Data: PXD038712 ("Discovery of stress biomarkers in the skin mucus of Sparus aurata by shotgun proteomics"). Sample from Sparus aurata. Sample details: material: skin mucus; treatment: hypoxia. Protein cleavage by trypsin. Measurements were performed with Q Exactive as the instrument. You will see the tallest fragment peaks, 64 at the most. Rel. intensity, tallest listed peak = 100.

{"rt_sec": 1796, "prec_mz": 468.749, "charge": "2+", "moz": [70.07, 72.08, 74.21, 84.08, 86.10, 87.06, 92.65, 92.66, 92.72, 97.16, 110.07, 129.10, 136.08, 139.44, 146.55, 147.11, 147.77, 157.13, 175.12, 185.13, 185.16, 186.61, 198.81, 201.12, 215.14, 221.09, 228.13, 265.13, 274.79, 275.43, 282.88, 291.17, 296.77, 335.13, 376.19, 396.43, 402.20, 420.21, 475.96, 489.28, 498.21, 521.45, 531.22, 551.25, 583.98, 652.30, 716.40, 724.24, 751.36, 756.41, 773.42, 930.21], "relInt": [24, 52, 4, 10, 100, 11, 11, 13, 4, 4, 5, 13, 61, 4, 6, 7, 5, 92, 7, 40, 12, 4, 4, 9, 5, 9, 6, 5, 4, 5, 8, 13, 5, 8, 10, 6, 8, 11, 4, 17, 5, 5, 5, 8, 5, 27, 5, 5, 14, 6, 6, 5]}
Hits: {"YGNIINSR": "good, 90%"}
Chemical formula: C40H65N13O13; Calculated mass: 935.4825 Da; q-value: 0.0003; Protein's organism: Sparus aurata; Measured neutral mass: 935.483 Da; Order not shown by the fragments: N6-S7
Peak assignments: immonium L/I at 86.10 | immonium N at 87.06 | immonium Y at 136.08 | y1 at 175.12 | b2 at 221.09 | b3 at 335.13 | y3 at 376.19 | y4 at 489.28 | y6 at 716.40 | y7-NH3 at 756.41 | y7 at 773.42
Likely co-fragmented peptide: ALVTMEGSK, 2+, precursor 468.25. Ions: y1 at 147.11 | b2 at 185.13 | y3 at 291.17 | y4 at 420.21 | y5 at 551.25 | y6 at 652.30 | y7 at 751.36